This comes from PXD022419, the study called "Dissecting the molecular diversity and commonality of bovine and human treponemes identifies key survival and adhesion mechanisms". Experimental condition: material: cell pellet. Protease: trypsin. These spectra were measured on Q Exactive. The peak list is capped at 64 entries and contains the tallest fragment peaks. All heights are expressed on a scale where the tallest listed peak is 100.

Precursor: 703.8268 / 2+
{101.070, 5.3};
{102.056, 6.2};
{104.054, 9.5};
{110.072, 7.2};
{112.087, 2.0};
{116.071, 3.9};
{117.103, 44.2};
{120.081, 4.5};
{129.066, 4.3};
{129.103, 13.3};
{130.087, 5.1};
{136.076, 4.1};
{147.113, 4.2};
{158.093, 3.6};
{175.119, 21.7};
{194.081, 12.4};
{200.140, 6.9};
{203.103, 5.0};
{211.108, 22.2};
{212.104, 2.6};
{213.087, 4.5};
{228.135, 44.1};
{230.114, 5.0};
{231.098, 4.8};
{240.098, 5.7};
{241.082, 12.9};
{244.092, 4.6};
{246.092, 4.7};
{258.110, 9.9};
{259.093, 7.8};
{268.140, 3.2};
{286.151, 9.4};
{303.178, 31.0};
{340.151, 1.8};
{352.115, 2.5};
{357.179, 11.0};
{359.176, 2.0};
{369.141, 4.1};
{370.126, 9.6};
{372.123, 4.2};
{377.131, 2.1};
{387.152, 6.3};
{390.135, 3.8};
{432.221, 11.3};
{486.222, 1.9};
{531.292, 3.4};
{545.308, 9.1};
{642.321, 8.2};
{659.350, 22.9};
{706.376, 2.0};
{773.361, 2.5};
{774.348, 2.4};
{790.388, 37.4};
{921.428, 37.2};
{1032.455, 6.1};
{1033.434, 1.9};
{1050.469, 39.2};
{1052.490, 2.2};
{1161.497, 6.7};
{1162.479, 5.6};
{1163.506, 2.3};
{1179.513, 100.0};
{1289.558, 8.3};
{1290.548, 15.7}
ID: VQEEMMNLEQR
Confidence: 0.99
Could also be: -
Elemental formula: C56H95N17O21S2
Intensity explained: 79%
Bond coverage: 9 of 10
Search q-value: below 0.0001
Protein: Lipopolysaccharide biosynthesis protein (FUT82_06845, A0AAE6M6M9)
Residues: 256-266
Annotation:
{101.070, 5.3} <imm Q>;
{102.056, 6.2} <imm E>;
{104.054, 9.5} <imm M>;
{110.072, 7.2} <n/a>;
{112.087, 2.0} <imm R-NH3>;
{116.071, 3.9} <n/a>;
{117.103, 44.2} <n/a>;
{120.081, 4.5} <n/a>;
{129.066, 4.3} <n/a>;
{129.103, 13.3} <n/a>;
{130.087, 5.1} <n/a>;
{136.076, 4.1} <n/a>;
{147.113, 4.2} <n/a>;
{158.093, 3.6} <y1-NH3>;
{175.119, 21.7} <y1>;
{194.081, 12.4} <n/a>;
{200.140, 6.9} <a2>;
{203.103, 5.0} <n/a>;
{211.108, 22.2} <b2-NH3>;
{212.104, 2.6} <n/a>;
{213.087, 4.5} <n/a>;
{228.135, 44.1} <b2>;
{230.114, 5.0} <int QE-CO>;
{231.098, 4.8} <int EE-CO>;
{240.098, 5.7} <int QE-H2O>;
{241.082, 12.9} <int EE-H2O>;
{244.092, 4.6} <n/a>;
{246.092, 4.7} <int MN>;
{258.110, 9.9} <int QE>;
{259.093, 7.8} <int EE>;
{268.140, 3.2} <n/a>;
{286.151, 9.4} <y2-NH3>;
{303.178, 31.0} <y2>;
{340.151, 1.8} <b3-NH3>;
{352.115, 2.5} <n/a>;
{357.179, 11.0} <b3>;
{359.176, 2.0} <int MNL>;
{369.141, 4.1} <int QEE-H2O>;
{370.126, 9.6} <n/a>;
{372.123, 4.2} <int EEM-H2O>;
{377.131, 2.1} <int MMN>;
{387.152, 6.3} <int QEE>;
{390.135, 3.8} <int EEM>;
{432.221, 11.3} <y3>;
{486.222, 1.9} <b4>;
{531.292, 3.4} <n/a>;
{545.308, 9.1} <y4>;
{642.321, 8.2} <y5-NH3>;
{659.350, 22.9} <y5>;
{706.376, 2.0} <n/a>;
{773.361, 2.5} <y6-NH3>;
{774.348, 2.4} <n/a>;
{790.388, 37.4} <y6>;
{921.428, 37.2} <y7>;
{1032.455, 6.1} <y8-H2O>;
{1033.434, 1.9} <y8-NH3>;
{1050.469, 39.2} <y8>;
{1052.490, 2.2} <n/a>;
{1161.497, 6.7} <y9-H2O>;
{1162.479, 5.6} <y9-NH3>;
{1163.506, 2.3} <n/a>;
{1179.513, 100.0} <y9>;
{1289.558, 8.3} <y10-H2O>;
{1290.548, 15.7} <y10-NH3>